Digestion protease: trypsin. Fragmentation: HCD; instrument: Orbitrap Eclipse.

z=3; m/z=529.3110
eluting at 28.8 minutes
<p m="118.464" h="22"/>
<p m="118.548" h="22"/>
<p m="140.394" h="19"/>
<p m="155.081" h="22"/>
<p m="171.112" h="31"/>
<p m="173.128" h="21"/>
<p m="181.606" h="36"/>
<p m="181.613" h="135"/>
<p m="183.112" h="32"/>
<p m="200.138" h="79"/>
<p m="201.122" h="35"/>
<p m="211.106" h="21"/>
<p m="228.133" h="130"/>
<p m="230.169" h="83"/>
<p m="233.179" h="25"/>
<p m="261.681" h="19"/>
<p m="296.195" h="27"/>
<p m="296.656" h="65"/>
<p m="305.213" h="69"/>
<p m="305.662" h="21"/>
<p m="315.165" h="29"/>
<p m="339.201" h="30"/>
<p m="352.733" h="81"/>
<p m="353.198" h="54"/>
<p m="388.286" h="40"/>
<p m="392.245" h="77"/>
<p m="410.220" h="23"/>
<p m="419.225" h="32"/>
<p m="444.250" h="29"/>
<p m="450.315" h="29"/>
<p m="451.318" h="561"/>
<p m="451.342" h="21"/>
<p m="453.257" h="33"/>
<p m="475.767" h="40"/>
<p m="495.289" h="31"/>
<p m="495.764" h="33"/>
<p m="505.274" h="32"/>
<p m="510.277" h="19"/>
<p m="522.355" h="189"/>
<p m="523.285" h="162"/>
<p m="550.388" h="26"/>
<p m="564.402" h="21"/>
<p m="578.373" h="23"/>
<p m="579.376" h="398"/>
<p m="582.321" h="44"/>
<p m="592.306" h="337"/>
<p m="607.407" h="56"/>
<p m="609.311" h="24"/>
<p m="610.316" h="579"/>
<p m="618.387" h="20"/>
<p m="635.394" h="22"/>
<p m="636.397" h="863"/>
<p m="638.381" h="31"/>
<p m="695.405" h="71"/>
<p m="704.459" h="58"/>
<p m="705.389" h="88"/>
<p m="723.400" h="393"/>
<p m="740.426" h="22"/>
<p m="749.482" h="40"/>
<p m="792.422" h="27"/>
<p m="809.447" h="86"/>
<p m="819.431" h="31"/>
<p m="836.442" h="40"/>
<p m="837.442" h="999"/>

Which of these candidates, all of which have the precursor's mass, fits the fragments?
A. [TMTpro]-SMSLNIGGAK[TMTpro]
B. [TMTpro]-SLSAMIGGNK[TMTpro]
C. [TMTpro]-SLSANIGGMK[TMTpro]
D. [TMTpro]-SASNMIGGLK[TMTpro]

Answer: A
b and y ion matches: 11 for A, 2 for B, 2 for C and 3 for D.

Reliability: high, 99%
Ion assignments: 171.112 internal-IG, 173.128 internal-SL-CO, 183.112 internal-SL-H2O, 200.138 internal-LN-CO, 201.122 internal-SL, 228.133 internal-LN, 261.681 y2^2+, 305.213 cleaved tag, 315.165 internal-SLN, 392.245 b1, 451.318 y1, 495.289 a2, 505.274 b2-H2O, 522.355 y2, 523.285 b2, 579.376 y3, 582.321 a3, 592.306 b3-H2O, 610.316 b3, 618.387 y4-H2O, 636.397 y4, 695.405 a4, 705.389 b4-H2O, 723.400 b4, 749.482 y5, 809.447 a5, 819.431 b5-H2O, 837.442 b5